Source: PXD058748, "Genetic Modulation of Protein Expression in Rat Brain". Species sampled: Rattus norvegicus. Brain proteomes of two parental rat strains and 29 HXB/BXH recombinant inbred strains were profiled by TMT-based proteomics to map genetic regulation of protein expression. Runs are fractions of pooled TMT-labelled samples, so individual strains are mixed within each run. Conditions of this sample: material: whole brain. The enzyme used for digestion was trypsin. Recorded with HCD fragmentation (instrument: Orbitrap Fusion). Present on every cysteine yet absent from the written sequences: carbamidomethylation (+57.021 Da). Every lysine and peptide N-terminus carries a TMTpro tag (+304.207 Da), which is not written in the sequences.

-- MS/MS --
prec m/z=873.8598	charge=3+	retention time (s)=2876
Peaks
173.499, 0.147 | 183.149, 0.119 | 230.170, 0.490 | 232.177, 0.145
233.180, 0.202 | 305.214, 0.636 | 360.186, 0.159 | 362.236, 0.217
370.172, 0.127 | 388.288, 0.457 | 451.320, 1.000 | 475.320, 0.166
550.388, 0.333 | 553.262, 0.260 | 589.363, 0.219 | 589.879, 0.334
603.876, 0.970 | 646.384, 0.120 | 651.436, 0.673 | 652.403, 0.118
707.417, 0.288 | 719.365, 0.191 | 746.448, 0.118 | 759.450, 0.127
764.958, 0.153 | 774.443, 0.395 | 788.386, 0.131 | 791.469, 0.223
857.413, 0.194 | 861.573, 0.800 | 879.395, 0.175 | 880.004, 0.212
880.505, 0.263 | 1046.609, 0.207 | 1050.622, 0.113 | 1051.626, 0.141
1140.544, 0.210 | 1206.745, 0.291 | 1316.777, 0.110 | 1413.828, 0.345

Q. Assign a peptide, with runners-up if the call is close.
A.
#1 GLNGQKPPGATEPITVK	99%

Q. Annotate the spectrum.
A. {"305.214": "cleaved tag", "362.236": "b1+", "451.320": "y1+", "475.320": "b2+", "550.388": "y2+", "553.262": "int PPGATE", "589.363": "b3+", "603.876": "b6++", "646.384": "b4+", "651.436": "y3+", "652.403": "b7++", "707.417": "y11++", "746.448": "a5+", "764.958": "b10++", "774.443": "b5+", "861.573": "y5+", "880.004": "b12++", "880.505": "b12++ isotope", "1206.745": "b6+", "1316.777": "y10+", "1413.828": "y11+"}